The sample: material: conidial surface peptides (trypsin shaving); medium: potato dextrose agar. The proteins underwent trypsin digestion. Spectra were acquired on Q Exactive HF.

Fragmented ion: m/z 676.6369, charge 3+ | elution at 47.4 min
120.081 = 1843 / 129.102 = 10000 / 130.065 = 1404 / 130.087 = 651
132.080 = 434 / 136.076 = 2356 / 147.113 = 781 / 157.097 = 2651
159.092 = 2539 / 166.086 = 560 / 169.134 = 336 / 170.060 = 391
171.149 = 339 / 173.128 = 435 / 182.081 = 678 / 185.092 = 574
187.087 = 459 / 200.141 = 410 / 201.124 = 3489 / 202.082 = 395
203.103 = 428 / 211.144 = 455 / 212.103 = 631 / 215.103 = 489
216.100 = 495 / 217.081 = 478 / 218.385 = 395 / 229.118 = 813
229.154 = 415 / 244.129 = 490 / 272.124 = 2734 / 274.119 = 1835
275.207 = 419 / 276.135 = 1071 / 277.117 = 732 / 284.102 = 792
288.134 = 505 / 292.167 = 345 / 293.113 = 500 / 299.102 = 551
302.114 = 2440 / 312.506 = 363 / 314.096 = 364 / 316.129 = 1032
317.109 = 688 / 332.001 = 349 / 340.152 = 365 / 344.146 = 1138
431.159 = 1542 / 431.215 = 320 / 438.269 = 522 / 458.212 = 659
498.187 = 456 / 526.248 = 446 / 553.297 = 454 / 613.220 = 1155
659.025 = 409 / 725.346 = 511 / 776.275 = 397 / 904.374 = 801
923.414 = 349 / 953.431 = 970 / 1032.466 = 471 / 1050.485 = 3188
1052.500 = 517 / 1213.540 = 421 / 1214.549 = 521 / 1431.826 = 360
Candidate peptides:
1) GVDIDWEYPGGNGDDYKK [confident, 99%]
Mods: none
Formula: C90H126N22O32
Calculated monoisotopic mass: 2026.8908 Da
Explained intensity: 65%
Bonds covered: 10 of 17
Measured neutral mass: 2026.889 Da
Residues the ladder does not order: G1-V2, I4-E7, G10-N12, G13-D14
Fragment ions: {"129.10": "a2", "201.12": "int. DI-CO", "1050.49": "y10", "272.12": "b3", "157.10": "b2", "159.09": "imm W", "302.11": "int. DW", "136.08": "imm Y", "274.12": "int. DW-CO", "344.15": "int. DID", "316.13": "int. WE", "953.43": "y9", "229.12": "int. DI", "147.11": "y1", "130.09": "y1-NH3", "212.10": "int. PGG", "438.27": "y3", "1214.55": "y11 isotope", "725.35": "y6", "288.13": "int. WE-CO", "293.11": "int. EY", "244.13": "a3", "215.10": "int. VD", "1032.47": "y10-H2O", "553.30": "y4", "1213.54": "y11", "275.21": "y2", "292.17": "int. YK"}